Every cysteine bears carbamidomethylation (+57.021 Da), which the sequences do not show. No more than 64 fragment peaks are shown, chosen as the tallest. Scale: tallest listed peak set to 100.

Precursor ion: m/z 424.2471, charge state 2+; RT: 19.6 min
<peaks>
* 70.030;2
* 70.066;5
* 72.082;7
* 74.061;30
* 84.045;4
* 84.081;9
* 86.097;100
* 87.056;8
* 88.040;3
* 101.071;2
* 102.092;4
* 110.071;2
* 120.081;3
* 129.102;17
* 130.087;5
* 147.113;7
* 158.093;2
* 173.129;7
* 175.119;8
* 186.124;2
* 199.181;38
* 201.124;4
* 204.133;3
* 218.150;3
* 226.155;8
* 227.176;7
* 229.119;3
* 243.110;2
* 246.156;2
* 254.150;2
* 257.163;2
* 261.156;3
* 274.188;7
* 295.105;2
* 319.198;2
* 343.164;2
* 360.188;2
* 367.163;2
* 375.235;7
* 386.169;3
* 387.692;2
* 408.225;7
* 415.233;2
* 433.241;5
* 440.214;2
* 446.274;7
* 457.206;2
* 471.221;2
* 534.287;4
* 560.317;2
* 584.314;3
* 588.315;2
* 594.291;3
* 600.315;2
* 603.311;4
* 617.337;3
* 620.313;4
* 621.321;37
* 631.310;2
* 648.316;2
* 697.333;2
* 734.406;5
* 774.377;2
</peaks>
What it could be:
1) LLSTGGTAK (99%)
Modifications: none; Formula: C36H66N10O13; Theoretical neutral mass: 846.4811 Da; Share of listed intensity explained: 64%; Bond coverage: 7 of 8; Precursor neutral mass: 846.480 Da; Order not shown by the fragments: none
Identified fragments: 74.061 [immonium T], 84.081 [immonium K-NH3], 86.097 [immonium L/I], 129.102 [y1-H2O], 130.087 [y1-NH3], 147.113 [y1], 199.181 [a2], 201.124 [y2-NH3], 218.150 [y2], 227.176 [b2], 319.198 [y3], 415.233 [y5-H2O], 433.241 [y5], 534.287 [y6], 603.311 [y7-H2O], 621.321 [y7], 734.406 [y8]

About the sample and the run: The analysed material came from Burkholderia sp. H5.7(2011). Recorded for this sample: strain: SRS-46; genome: SAMN08567954; material: cells; treatment: untreated (no uranium); dose: 0 µM uranium; time: 1 day; medium: 4 M medium with 0.04% yeast extract. Digestion enzyme: trypsin. The experiment used Q Exactive as its mass spectrometer.